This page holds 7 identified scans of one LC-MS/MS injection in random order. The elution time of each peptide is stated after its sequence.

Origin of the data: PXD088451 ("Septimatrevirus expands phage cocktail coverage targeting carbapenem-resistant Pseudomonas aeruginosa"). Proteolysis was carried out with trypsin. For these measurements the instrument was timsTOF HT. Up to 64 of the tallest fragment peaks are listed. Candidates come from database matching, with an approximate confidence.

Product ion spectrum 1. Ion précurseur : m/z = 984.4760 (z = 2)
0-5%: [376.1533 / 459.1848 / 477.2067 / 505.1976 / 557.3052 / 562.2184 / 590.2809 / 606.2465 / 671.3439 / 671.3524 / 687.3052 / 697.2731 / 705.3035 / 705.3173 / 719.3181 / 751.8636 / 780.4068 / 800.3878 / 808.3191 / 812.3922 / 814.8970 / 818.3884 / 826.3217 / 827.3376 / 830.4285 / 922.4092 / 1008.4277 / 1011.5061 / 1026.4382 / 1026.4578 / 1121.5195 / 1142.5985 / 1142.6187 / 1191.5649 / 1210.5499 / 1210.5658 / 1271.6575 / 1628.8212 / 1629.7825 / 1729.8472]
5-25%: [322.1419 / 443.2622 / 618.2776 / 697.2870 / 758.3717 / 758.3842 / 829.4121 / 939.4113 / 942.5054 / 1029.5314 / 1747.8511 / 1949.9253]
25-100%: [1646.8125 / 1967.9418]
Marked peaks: 443.2622 = y4 | 557.3052 = y5 +N | 671.3439 = y6 +N | 758.3842 = y7 +S | 829.4121 = y8 +A | 942.5054 = y9 +L | 1029.5314 = y10 +S | 1142.6187 = y11 +I | 1271.6575 = y12 +E | 1646.8125 = y15 +PDY | 1747.8511 = y16 +T | 322.1419 = b3 +GYT | 697.2870 = b6 +PDY | 826.3217 = b7 +E | 939.4113 = b8 +I | 1026.4382 = b9 +S | 1210.5658 = b11 +LA | 812.3922 = y8-NH3 | 1011.5061 = y10-H2O | 1628.8212 = y15-H2O | 1629.7825 = y15-NH3 | 814.8970 = y15-H2O++ | 1729.8472 = y16-H2O | 808.3191 = b7-H2O | 1008.4277 = b9-H2O | 1121.5195 = b10-H2O | 1967.9418 = precursor | 376.1533 = int. PDY | 505.1976 = int. PDYE | 618.2776 = int. PDYEI
Suggested sequence: GYTPDYEISLASNNPQAK
ID confidence: 0.99
Lower-ranked matches: none found
Eluted at 59.8 min

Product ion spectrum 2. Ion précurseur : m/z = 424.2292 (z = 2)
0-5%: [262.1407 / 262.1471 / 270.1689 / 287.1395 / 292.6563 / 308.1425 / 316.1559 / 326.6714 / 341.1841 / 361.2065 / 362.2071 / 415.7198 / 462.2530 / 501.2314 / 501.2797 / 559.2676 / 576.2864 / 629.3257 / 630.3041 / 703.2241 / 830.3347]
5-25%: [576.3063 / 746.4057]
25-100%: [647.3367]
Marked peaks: 262.1407 = y2 +DK | 361.2065 = y3 +V | 462.2530 = y4 +T | 576.3063 = y5 +N | 647.3367 = y6 +A | 746.4057 = y7 +V | 559.2676 = y5-NH3 | 629.3257 = y6-H2O | 630.3041 = y6-NH3 | 415.7198 = precursor-NH3++
Suggested sequence: TVANTVDK
ID confidence: 0.99
Lower-ranked matches: none found
Eluted at 21.7 min

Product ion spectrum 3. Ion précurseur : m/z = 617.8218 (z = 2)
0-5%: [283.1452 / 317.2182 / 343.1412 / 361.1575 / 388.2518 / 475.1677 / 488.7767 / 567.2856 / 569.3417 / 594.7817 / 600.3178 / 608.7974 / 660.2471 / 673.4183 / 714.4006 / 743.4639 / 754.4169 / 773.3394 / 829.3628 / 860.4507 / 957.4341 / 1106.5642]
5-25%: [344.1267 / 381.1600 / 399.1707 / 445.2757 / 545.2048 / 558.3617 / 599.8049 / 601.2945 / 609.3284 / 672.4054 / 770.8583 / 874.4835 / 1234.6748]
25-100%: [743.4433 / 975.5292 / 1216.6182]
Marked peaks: 317.2182 = y3 +GLK | 388.2518 = y4 +A | 445.2757 = y5 +G | 558.3617 = y6 +I | 672.4054 = y7 +N | 743.4433 = y8 +A | 874.4835 = y9 +M | 975.5292 = y10 +T | 1106.5642 = y11 +M | 361.1575 = b3 +QMT | 343.1412 = b3-H2O | 344.1267 = b3-NH3 | 475.1677 = b4-NH3 | 660.2471 = b6-NH3 | 773.3394 = b7-NH3 | 829.3628 = b8-H2O | 957.4341 = b10-H2O
Suggested sequence: QMTMANIGAGLK
ID confidence: 0.99
Lower-ranked matches: none found
Eluted at 58.9 min

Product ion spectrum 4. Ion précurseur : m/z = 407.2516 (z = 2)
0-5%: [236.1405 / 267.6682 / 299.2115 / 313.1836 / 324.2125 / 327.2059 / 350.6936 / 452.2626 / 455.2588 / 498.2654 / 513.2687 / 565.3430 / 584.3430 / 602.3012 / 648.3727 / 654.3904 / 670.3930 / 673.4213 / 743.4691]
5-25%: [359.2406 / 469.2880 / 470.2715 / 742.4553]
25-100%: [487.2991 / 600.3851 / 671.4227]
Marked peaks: 359.2406 = y3 +LAR | 487.2991 = y4 +Q | 600.3851 = y5 +I | 671.4227 = y6 +A | 742.4553 = y7 +A | 327.2059 = b4 | 455.2588 = b5 +Q | 469.2880 = y4-H2O | 470.2715 = y4-NH3 | 654.3904 = y6-NH3
Suggested sequence: AAAIQLAR
ID confidence: 0.99
Lower-ranked matches: none found
Eluted at 40.6 min

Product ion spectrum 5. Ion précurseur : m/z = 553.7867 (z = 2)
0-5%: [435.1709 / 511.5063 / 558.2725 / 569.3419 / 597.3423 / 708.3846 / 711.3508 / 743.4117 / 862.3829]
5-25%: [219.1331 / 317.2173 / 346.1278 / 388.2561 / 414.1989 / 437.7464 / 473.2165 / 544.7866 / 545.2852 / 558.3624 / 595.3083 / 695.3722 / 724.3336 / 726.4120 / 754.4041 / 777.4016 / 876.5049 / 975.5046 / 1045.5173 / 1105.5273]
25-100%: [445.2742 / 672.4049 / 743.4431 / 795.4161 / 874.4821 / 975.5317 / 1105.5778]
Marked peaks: 317.2173 = y3 +GLK | 388.2561 = y4 +A | 445.2742 = y5 +G | 558.3624 = y6 +I | 672.4049 = y7 +N | 743.4431 = y8 +A | 874.4821 = y9 +M | 437.7464 = y9++ | 975.5317 = y10 +T | 435.1709 = b4 | 726.4120 = y8-NH3 | 346.1278 = b3-H2O | 544.7866 = precursor-H2O++
Suggested sequence: MTMANIGAGLK
ID confidence: 0.99
Lower-ranked matches: none found
Eluted at 70.3 min

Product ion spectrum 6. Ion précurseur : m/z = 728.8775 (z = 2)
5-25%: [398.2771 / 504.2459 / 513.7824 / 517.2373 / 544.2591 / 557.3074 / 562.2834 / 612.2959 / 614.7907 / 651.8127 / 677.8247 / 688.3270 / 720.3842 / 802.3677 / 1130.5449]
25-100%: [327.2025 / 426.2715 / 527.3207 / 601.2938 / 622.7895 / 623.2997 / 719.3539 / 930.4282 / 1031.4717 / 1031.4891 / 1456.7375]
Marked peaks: 504.2459 = y4 | 601.2938 = y5 +P | 688.3270 = y6 +S | 802.3677 = y7 +N | 930.4282 = y9 +GA | 1031.4717 = y10 +T | 1130.5449 = y11 +V | 327.2025 = b3 +LVN | 426.2715 = b4 +V | 527.3207 = b5 +T | 398.2771 = a4 | 1456.7375 = precursor
Suggested sequence: LVNVTGANSPEEAR
ID confidence: 0.99
Lower-ranked matches: none found
Eluted at 41.2 min

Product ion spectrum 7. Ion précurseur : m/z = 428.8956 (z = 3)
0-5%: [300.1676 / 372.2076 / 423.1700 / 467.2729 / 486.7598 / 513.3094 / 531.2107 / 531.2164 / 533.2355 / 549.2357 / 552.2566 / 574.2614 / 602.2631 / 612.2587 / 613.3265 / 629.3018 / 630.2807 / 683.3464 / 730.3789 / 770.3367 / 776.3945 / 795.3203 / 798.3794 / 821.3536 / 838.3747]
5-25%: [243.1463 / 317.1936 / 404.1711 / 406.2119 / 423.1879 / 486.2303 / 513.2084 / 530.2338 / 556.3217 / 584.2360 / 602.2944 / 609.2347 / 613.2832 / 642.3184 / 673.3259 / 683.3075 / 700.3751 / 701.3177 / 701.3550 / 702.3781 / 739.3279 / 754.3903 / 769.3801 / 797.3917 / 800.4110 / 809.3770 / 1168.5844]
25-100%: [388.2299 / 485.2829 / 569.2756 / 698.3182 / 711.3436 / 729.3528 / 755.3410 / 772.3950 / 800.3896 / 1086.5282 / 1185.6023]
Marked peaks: 317.1936 = y3 +AAR | 388.2299 = y4 +A | 485.2829 = y5 +P | 243.1463 = y5++ | 556.3217 = y6 +A | 700.3751 = y8 +GS | 1086.5282 = y11 +DRN(deam) | 1185.6023 = y12 +V | 642.3184 = b6 | 729.3528 = b7 +S | 800.3896 = b8 +A | 300.1676 = y3-NH3 | 683.3464 = y8-NH3 | 797.3917 = y9-H2O | 798.3794 = y9-NH3 | 711.3436 = b7-H2O | 701.3550 = a7 | 772.3950 = a8 | 486.2303 = int. VDRN(deam)
Suggested sequence: VVDRN(deam)GSAPAAAR
ID confidence: 0.90
Lower-ranked matches: none found
Eluted at 22.5 min